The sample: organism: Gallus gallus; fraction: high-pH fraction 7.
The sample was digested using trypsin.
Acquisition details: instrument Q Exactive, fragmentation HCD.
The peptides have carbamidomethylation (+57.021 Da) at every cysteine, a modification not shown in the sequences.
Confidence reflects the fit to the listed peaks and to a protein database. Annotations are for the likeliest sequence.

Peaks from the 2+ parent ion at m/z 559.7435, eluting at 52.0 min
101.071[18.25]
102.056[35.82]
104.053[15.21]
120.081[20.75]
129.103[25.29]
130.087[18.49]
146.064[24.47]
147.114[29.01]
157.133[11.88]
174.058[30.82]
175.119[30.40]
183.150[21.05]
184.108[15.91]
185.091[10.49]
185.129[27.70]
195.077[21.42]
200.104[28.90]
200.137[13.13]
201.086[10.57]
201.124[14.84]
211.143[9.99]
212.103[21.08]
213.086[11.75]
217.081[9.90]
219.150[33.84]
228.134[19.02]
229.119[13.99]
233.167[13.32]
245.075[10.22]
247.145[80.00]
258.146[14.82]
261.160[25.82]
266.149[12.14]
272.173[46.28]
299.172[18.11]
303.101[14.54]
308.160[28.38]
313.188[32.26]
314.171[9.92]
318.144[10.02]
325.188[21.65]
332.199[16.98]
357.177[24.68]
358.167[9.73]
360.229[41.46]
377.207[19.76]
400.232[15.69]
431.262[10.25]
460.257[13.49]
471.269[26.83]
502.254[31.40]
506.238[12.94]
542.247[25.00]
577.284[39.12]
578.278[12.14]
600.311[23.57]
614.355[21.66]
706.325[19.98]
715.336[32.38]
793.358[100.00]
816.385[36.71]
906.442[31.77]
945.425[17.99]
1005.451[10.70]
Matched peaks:
y1 +R	175.119
y2 +P	272.173
y3 +Q	400.232
y4 +A	471.269
y5 +E	600.311
y6 +D	715.336
y6 2+	358.167
y7 +T	816.385
y8 +E	945.425
b1 +[+42.0106]-M	174.058
b2 +E	303.101
a1	146.064
imm. Q	101.071
imm. E	102.056
imm. M	104.053
Hits:
1. [+42.0106]-METDEAQPR (prob. 0.99)
Modified residues: acetylation on the N-terminus
Calculated mass: 1117.4710 Da
Matched intensity: 26%
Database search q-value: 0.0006
Neutral mass: 1117.472 Da
Stretches of unproven order: none